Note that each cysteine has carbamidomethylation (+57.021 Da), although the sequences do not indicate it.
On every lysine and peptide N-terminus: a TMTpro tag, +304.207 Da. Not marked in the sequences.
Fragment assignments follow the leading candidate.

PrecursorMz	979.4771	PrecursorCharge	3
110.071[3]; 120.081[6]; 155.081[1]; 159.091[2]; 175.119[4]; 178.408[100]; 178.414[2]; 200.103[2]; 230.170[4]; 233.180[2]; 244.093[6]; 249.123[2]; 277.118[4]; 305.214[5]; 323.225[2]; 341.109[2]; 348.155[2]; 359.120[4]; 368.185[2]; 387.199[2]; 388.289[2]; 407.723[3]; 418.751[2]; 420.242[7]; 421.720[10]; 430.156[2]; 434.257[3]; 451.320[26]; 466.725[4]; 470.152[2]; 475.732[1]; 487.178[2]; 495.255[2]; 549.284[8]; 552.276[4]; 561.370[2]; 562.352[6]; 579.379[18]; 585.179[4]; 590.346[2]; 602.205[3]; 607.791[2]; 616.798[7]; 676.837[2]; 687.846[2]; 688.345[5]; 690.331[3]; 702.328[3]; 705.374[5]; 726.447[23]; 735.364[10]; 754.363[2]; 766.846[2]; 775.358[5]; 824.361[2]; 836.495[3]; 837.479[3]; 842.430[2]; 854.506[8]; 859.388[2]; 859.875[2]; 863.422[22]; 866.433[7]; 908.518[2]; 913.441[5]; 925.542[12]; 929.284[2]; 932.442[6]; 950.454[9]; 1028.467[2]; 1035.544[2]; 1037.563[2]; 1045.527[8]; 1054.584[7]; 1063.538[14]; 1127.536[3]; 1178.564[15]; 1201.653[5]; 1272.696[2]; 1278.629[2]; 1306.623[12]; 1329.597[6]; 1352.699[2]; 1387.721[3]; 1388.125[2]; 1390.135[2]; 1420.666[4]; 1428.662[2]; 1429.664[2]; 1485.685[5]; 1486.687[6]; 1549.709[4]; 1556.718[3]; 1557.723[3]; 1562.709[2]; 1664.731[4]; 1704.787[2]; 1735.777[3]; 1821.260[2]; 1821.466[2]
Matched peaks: {"451.320": "y1 +K", "579.379": "y2 +Q", "726.447": "y3 +F", "854.506": "y4 +Q", "925.542": "y5 +A", "1054.584": "y6 +E", "1201.653": "y7 +F", "1272.696": "y8 +A", "1387.721": "y9 +D", "420.242": "b1 +D", "549.284": "b2 +E", "735.364": "b3 +W", "863.422": "b4 +Q", "950.454": "b5 +S", "1063.538": "b6 +L", "1178.564": "b7 +D", "1306.623": "b8 +Q", "1420.666": "b9 +N", "1549.709": "b10 +E", "1664.731": "b11 +D", "1735.777": "b12 +A", "561.370": "y2-18", "562.352": "y2-17", "836.495": "y4-18", "837.479": "y4-17", "908.518": "y5-17", "1037.563": "y6-17", "932.442": "b5-18", "1045.527": "b6-18", "1035.544": "a6", "1278.629": "a8", "200.103": "internal AQ", "244.093": "internal DQ", "249.123": "internal FE-28", "277.118": "internal FE", "341.109": "internal NED-18", "348.155": "internal AFE", "359.120": "internal NED", "430.156": "internal NEDA", "487.178": "internal DQNE", "120.081": "immonium F", "159.091": "immonium W", "305.214": "whole tag"}
Peptide matches:
* DEWQSLDQNEDAFEAQFQK: 0.99
PTMs: only the fixed ones
Error: -0.9 ppm
Bond coverage: 18 of 18
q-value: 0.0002
Source protein: Mitotic checkpoint serine/threonine-protein kinase BUB1 (BUB1, O43683)
Location: 488-506
Precursor neutral mass: 2935.409 Da
Order not fixed by the main ion series: none

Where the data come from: In terms of species, the sample is from Homo sapiens. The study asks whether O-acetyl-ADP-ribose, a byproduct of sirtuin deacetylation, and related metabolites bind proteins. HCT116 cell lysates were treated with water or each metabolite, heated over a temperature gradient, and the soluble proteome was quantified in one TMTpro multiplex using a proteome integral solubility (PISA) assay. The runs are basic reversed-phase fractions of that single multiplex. Recorded for this sample: strain: HCT116; material: cell lysate; extract: soluble fraction after 48-58 °C heat gradient; multiplexed treatments: water control, O-acetyl-ADP-ribose, ADP-ribose, nicotinamide, NAD, AMP (1 mM each). Proteins were subjected to digestion with trypsin. Recorded with HCD fragmentation (instrument: Orbitrap Fusion Lumos).